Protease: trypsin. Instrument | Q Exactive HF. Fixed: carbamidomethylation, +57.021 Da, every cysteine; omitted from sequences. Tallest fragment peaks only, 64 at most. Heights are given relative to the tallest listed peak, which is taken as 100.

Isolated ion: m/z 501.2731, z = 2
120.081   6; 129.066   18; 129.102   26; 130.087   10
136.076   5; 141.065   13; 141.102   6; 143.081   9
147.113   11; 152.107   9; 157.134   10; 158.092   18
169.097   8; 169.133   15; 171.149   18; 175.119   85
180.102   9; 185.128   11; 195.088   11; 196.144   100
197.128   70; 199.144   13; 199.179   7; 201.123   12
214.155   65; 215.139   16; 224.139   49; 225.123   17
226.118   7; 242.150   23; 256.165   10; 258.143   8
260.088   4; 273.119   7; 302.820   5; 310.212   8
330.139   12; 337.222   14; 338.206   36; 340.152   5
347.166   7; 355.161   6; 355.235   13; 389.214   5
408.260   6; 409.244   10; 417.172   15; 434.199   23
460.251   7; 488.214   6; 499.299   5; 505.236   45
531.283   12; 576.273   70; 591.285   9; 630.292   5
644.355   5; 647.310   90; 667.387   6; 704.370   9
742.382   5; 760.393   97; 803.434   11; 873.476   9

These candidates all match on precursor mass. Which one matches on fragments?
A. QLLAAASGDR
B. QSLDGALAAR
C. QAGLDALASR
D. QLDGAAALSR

Candidate A.

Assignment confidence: confident, 99%
Marked peaks:
760.393 → y8
647.310 → y7
175.119 → y1
576.273 → y6
214.155 → a2
224.139 → b2-H2O
505.236 → y5
338.206 → b3-NH3
434.199 → y4
242.150 → b2
158.092 → y1-NH3
225.123 → b2-NH3
417.172 → y4-NH3
337.222 → b3-H2O
355.235 → b3
330.139 → y3-NH3
185.128 → internal-LA
409.244 → b4-NH3
157.134 → internal-LA-CO
256.165 → internal-LAA
873.476 → y9
143.081 → internal-AA
273.119 → y2-NH3
347.166 → y3
488.214 → y5-NH3
408.260 → b4-H2O
742.382 → y8-H2O
260.088 → internal-SGD